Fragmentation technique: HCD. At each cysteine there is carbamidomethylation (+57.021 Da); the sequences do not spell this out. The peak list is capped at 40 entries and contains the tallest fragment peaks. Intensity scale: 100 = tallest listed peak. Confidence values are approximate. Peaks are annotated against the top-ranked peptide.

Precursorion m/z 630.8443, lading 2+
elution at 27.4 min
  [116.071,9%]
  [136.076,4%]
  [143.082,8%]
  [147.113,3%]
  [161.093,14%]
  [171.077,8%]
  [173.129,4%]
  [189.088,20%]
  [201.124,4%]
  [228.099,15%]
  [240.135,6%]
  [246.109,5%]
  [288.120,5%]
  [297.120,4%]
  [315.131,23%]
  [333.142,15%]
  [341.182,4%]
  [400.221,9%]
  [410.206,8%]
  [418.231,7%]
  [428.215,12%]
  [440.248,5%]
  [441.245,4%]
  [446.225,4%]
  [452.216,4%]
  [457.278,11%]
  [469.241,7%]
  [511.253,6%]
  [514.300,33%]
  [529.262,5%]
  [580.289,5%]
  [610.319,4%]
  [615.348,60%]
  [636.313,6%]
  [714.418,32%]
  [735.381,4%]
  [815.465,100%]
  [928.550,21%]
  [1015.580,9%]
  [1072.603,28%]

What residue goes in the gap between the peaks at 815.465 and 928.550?
The observed gap, 113.085, agrees with the residue mass of leucine or isoleucine (L/I), 113.084.

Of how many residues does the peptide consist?
Number of residues: 13.

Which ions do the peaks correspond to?
y1 147.11
y4 457.28
y5 514.30
y6 615.35
y7 714.42
y8 815.47
y9 928.55
y10 1015.58
y11 1072.60
b2 189.09
b3 246.11
b4 333.14
b5 446.23
y4-NH3 440.25
b2-H2O 171.08
b3-H2O 228.10
b4-H2O 315.13
b5-H2O 428.22
b6-H2O 529.26
a2 161.09
a5 418.23
int SI-CO 173.13
int SI 201.12

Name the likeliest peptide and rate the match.
STGSITVTGPNVK (very high)

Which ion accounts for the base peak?
m/z 815.465: y8, the last 8 residues (TVTGPNVK), charge 1+.

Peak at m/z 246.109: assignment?
That's b3 at m/z 246.109, in other words the first 3 residues (STG), charge 1+.